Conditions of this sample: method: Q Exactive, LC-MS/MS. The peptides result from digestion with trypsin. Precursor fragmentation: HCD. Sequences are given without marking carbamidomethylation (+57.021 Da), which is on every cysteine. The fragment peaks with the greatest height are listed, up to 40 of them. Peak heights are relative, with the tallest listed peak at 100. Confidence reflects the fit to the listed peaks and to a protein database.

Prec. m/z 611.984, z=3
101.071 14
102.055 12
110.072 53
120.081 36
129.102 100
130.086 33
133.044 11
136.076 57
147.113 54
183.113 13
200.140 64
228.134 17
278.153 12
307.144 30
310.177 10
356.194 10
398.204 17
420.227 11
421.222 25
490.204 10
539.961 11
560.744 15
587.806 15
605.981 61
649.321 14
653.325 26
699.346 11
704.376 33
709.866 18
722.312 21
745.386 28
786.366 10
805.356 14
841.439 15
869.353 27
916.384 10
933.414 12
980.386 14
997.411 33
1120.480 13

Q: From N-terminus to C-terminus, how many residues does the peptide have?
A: 16 residues in total.

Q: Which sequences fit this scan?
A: ESKALMGLYHGQVLCK
Reliability: confident, 99%

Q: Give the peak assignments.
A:
- imm. Q, 101.071
- a(1), 102.055
- imm. H, 110.072
- y(1)-H2O, 129.102
- y(1)-NH3, 130.086
- imm. C(cam), 133.044
- imm. Y, 136.076
- y(1), 147.113
- internal-KA, 200.140
- internal-QV, 228.134
- y(2), 307.144
- b(4)-H2O, 398.204
- y(3), 420.227
- y(7)++, 421.222
- y(14)+++, 539.961
- y(10)++, 587.806
- precursor-H2O+++, 605.981
- b(12)-H2O++, 649.321
- y(11)++, 653.325
- b(7)-H2O, 699.346
- y(6), 704.376
- y(12)++, 709.866
- y(13)++, 745.386
- y(7), 841.439